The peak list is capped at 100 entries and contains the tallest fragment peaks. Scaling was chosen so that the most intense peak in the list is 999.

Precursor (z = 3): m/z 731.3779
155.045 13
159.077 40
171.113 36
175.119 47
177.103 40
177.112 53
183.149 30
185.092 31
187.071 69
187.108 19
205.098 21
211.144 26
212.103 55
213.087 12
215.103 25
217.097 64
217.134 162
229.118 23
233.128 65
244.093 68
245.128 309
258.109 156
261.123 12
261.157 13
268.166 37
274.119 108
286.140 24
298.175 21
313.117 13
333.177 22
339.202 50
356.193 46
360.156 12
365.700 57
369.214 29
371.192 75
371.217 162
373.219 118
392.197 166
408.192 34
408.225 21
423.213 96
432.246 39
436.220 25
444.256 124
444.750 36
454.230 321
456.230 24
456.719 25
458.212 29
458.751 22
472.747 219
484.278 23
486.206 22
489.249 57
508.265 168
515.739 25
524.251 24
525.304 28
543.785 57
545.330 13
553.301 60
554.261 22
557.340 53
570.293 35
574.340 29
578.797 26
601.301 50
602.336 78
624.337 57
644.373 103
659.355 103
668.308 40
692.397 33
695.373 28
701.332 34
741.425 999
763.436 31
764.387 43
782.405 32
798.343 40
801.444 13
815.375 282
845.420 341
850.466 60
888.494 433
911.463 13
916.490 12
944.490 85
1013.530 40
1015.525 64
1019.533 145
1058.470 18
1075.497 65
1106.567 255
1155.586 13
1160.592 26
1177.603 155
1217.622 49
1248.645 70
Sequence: (+26.02)-FAFPLGADVAASMFPSLAPTR, probability 70%
Observed mass: 2191.112 Da
Peak annotations: 159.077 int(AS); 171.113 int(LG); 175.119 y(1); 183.149 int(PL-CO); 185.092 int(PS); 187.071 int(AD); 187.108 int(DV-CO); 211.144 int(PL); 215.103 int(DV); 217.134 a(2); 244.093 int(GAD); 245.128 b(2); 268.166 int(PLG); 286.140 int(ADV); 298.175 int(PSL); 339.202 int(PLGA); 356.193 y(3)-NH3; 369.214 int(PSLA); 371.217 y(7) 2+; 373.219 y(3); 392.197 b(3); 444.256 y(4); 444.750 y(8) 2+; 454.230 int(PLGAD); 489.249 b(4); 553.301 int(PLGADV); 557.340 y(5); 574.340 a(5); 602.336 b(5); 644.373 y(6); 659.355 b(6); 741.425 y(7); 845.420 b(8); 888.494 y(8); 916.490 a(9); 944.490 b(9); 1015.525 b(10); 1019.533 y(9); 1106.567 y(10); 1155.586 b(12)-H2O; 1177.603 y(11); 1248.645 y(12)

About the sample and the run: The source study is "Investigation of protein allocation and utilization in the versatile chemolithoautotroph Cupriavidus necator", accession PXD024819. The sample originates from Cupriavidus necator H16. Proteins were proteolysed with trypsin. How were the spectra acquired? On Q Exactive HF, using HCD.